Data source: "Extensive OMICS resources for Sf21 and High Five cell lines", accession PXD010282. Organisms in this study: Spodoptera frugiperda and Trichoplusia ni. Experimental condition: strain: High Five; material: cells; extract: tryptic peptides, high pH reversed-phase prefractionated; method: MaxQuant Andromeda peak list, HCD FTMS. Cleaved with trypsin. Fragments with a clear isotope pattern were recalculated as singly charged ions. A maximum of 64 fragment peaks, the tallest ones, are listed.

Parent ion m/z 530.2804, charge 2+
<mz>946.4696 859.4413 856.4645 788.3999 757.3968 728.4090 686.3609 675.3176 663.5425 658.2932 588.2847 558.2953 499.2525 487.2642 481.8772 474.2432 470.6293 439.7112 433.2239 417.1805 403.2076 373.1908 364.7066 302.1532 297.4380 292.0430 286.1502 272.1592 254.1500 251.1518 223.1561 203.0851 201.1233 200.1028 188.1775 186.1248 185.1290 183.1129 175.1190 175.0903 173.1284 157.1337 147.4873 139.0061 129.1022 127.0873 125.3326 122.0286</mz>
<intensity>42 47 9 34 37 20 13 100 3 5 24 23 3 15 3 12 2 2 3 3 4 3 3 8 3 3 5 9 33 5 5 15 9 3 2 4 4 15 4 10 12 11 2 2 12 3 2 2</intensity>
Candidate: LSALSNANNR - near certain, 99%
Modified residues: none | Error: -0.6 ppm | Matched intensity: 62% | Protein match: Cell growth-regulating nucleolar protein (LOC113495297, A0A7E5VN62) | Position in protein: 145-154 | Neutral mass: 1058.546 Da
Matched peaks:
y(1): 175.1190
y(3): 403.2076
y(4): 474.2432
y(5): 588.2847
y(6): 675.3176
y(7): 788.3999
y(8): 859.4413
y(9): 946.4696
b(2): 201.1233
b(3): 272.1592
y(6)-NH3: 658.2932
b(2)-H2O: 183.1129
b(3)-H2O: 254.1500
a(2): 173.1284
int(AL-CO): 157.1337
int(AL): 185.1290